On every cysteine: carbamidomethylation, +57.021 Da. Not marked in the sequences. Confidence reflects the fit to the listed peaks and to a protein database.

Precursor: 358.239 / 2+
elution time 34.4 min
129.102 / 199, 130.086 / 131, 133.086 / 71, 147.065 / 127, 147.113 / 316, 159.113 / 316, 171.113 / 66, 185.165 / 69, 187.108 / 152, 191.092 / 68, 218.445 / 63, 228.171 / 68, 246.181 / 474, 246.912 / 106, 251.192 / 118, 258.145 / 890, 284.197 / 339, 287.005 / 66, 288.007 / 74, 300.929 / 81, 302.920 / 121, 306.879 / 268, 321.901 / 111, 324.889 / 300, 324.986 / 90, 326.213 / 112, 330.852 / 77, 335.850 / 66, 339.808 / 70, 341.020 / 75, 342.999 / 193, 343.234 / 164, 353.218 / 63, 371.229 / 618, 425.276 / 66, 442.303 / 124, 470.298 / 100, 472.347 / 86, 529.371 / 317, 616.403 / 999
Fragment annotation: y1 (147.11) | y2 (246.18) | y4 (472.35) | y5 (529.37) | y6 (616.40) | b2 (187.11) | b5 (470.30) | y1-H2O (129.10) | y1-NH3 (130.09) | y2-H2O (228.17) | a2 (159.11) | a5 (442.30) | int SGL (258.15) | int GLL (284.20) | int SGLL (371.23)
Rank 1: VSGLLVK 98%
Elemental formula: C33H62N8O9
Theoretical neutral mass: 714.4640 Da
Share of listed intensity explained: 66%
Bond coverage: 5 of 6
From protein: Pyruvate carboxylase (KXV57_001557, A0A8H4IDC9)
Position in protein: 1170-1176
Observed mass: 714.463 Da
Order not fixed by the main ion series: none

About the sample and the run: Sample source (organism): Aspergillus fumigatus CEA10. The proteins underwent trypsin digestion. Tandem mass spectra were obtained on Q Exactive HF.